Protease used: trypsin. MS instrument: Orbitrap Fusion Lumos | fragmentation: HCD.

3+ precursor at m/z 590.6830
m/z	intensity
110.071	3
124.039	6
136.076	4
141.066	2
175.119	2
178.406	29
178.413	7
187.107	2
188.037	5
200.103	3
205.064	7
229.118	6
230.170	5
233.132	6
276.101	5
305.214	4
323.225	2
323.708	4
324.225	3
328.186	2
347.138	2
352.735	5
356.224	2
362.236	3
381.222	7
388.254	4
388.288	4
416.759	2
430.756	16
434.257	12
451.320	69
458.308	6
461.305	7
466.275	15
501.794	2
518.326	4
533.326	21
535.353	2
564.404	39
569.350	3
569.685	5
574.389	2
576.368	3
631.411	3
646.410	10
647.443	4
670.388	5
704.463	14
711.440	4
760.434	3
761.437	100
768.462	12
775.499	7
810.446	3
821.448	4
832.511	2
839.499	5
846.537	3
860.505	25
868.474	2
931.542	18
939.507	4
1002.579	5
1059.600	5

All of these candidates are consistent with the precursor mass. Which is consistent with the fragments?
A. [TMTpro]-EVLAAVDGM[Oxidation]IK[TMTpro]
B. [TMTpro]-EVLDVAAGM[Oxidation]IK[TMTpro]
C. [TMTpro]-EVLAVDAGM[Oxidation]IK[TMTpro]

The answer is B. Match counts for b and y ions: 10 for A, 14 for B and 12 for C.

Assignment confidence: confident
Peak annotations: {"y1": 451.320, "y2": 564.404, "y3": 711.440, "y3++": 356.224, "y4": 768.462, "y5": 839.499, "b1": 434.257, "b2": 533.326, "b3": 646.410, "b4": 761.437, "b5": 860.505, "b6": 931.542, "b7": 1002.579, "b8": 1059.600, "y3-CH4SO": 647.443, "y3-CH4SO++": 324.225, "y4-CH4SO": 704.463, "y5-CH4SO": 775.499, "y6-CH4SO": 846.537, "a5": 832.511, "prec-CH4SO+++": 569.350, "int. AAG": 200.103, "int. GM[Oxidation]": 205.064, "int. LD": 229.118, "int. AGM[Oxidation]": 276.101, "int. VLD": 328.186, "int. AAGM[Oxidation]": 347.138, "intact tag": 305.214, "prec-CH4SO+++ iso1": 569.685}